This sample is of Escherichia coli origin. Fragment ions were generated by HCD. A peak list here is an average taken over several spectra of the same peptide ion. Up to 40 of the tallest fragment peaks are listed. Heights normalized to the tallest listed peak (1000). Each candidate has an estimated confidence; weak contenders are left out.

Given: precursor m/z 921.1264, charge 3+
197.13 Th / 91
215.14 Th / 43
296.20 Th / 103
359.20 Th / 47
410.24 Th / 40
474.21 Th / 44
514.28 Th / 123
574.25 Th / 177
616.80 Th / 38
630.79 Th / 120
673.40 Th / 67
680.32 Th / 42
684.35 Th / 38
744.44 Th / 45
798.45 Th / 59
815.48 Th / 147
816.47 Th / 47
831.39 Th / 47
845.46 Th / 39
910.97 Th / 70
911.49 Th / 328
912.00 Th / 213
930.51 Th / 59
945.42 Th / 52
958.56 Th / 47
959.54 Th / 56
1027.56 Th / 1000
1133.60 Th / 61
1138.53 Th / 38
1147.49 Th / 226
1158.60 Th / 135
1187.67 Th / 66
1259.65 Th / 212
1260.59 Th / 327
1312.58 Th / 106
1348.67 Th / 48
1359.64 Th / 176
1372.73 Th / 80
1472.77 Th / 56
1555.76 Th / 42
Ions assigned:
673.40: y6
744.44: y7
815.48: y8
930.51: y9
1027.56: y10
514.28: y10++
1158.60: y11
1259.65: y12
1372.73: y13
798.45: y8-NH3
197.13: int. IT-H2O
215.14: int. IT
816.47: y8 isotope
Best candidate: AM(ox)LSHYQNTDLVITMPDAASLQLGR
Est. probability: 85%
Calculated monoisotopic mass: 2760.3575 Da
Explained intensity: 44%
Cleavages seen: 8 of 24
Stretches of unproven order: A1-V12, S20-R25